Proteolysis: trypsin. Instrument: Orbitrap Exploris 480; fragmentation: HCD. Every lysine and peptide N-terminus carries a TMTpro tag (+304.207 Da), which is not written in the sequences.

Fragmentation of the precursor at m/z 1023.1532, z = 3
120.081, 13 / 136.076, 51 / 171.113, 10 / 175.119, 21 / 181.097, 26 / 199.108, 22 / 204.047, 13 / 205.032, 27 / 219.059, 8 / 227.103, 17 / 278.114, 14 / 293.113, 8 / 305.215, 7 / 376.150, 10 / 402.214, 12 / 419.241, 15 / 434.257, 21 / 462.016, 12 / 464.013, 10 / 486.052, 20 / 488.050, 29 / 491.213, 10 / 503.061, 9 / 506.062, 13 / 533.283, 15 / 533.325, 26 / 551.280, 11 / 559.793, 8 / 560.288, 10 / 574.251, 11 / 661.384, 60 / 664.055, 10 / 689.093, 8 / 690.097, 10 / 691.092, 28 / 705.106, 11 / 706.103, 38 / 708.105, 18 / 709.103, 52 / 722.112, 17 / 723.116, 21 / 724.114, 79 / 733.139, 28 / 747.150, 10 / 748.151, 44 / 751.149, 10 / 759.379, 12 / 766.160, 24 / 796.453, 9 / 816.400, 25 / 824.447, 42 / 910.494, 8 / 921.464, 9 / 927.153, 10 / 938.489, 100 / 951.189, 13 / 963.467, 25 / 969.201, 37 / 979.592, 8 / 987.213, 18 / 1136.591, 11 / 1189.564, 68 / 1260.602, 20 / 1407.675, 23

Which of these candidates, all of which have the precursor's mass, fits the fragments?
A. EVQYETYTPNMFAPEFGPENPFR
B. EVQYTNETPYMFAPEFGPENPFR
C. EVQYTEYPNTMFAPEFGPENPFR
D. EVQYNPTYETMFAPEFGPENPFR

D, sequence EVQYNPTYETMFAPEFGPENPFR. The number of matched b and y ions is 13 for A, 13 for B, 13 for C and 15 for D.

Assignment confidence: 99%
Peak labels:
y1+	175.119
y3+	419.241
y4+	533.283
y6+	759.379
y7+	816.400
y8+	963.467
y10+	1189.564
y11+	1260.602
y12+	1407.675
b1+	434.257
b2+	533.325
b3+	661.384
b4+	824.447
b5+	938.489
b7+	1136.591
y3-NH3+	402.214
b5-NH3+	921.464
a4+	796.453
a5+	910.494
PT-CO internal	171.113
PT-H2O internal	181.097
PT internal	199.108
PE internal	227.103
YN internal	278.114
YE internal	293.113
PTYE internal	491.213
immonium F	120.081
immonium Y	136.076
whole tag	305.215